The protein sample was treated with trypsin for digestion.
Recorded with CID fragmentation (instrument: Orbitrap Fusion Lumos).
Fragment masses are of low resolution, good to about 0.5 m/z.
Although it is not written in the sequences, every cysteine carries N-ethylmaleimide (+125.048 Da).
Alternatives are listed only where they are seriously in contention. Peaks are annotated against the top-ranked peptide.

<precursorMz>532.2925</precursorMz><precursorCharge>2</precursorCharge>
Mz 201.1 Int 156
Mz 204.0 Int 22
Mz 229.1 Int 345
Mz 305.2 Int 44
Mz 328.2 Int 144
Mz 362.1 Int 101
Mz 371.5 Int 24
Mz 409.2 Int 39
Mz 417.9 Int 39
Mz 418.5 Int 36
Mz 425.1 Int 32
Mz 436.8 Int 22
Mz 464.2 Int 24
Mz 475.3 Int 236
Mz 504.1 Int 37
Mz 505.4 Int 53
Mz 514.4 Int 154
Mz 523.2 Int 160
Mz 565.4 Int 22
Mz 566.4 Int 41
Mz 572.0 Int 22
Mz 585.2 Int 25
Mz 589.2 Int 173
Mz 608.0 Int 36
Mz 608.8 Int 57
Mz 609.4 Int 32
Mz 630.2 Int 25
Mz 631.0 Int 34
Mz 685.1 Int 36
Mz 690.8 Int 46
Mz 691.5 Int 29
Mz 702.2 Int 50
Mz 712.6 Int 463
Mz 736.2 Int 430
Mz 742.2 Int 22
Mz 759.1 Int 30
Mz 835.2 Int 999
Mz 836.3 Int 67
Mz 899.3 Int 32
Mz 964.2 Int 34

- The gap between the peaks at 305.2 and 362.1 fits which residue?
  Observed difference: 56.9. Matching residue: glycine (G). Residue mass: 57.0.

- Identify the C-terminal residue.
  Residue: lysine (K).

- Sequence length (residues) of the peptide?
  Peptide length = 10 residues.

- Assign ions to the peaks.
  {"y_2+ +GK": 204.0, "y_3+ +T": 305.2, "y_4+ +G": 362.1, "y_7+ +FNI": 736.2, "y_8+ +V": 835.2, "b_2+ +VE": 229.1, "b_3+ +V": 328.2, "b_6+ +FNI": 702.2, "b_7+ +G": 759.1, "b_6-NH3+": 685.1, "b_7-NH3+": 742.2, "b_9-H2O+": 899.3, "a_2+": 201.1, "y_5+ or b_4+": 475.3, "y_6+ or b_5+": 589.2, "precursor-H2O++": 523.2, "y_8+ M+1": 836.3}

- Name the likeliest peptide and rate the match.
  VEVFNIGTGK 0.99

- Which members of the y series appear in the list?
  y2, y3, y4, y7 and y8.

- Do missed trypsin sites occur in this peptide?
  Zero.